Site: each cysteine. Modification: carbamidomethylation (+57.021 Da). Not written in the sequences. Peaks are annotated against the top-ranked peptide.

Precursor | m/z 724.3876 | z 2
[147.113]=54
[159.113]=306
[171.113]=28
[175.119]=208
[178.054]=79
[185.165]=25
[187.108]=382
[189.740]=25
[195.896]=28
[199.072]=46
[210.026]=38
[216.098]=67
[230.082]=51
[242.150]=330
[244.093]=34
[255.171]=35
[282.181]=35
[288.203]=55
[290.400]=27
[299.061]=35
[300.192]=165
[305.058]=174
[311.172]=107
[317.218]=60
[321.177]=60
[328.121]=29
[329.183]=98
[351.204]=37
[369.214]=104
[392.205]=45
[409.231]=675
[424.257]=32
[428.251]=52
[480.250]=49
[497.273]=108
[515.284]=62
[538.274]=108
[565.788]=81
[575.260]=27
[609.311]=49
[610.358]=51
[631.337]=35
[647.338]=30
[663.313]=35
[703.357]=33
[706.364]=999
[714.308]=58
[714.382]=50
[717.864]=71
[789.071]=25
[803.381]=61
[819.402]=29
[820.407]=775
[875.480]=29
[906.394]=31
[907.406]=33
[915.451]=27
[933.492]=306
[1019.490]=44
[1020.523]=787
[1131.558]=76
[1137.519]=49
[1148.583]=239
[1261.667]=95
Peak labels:
mz,ion
175.119,y1
409.231,y3
538.274,y4
609.311,y5
706.364,y6
820.407,y7
933.492,y8
1020.523,y9
1148.583,y10
1261.667,y11
631.337,y11^2+
187.108,b2
300.192,b3
428.251,b4
515.284,b5
392.205,y3-NH3
803.381,y7-NH3
1131.558,y10-NH3
565.788,y10-H2O^2+
282.181,b3-H2O
497.273,b5-H2O
610.358,b6-H2O
159.113,a2
216.098,int(QS)
242.150,int(LQ)
311.172,int(LQS-H2O)
329.183,int(LQS)
Ranked matches:
1. SVLQSINPAEPHR	secure, 99%
Modifications: none; Calculated monoisotopic mass: 1446.7579 Da; Error: +1.9 ppm; Share of listed intensity explained: 79%; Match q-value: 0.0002; Measured neutral mass: 1446.761 Da

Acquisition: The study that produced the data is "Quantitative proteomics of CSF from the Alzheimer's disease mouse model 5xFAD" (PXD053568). The sample analysed here came from Mus musculus. Conditions of this sample: material: cerebrospinal fluid. Protease for the digest: trypsin. For these measurements the instrument was Q Exactive HF and fragmentation was done by HCD.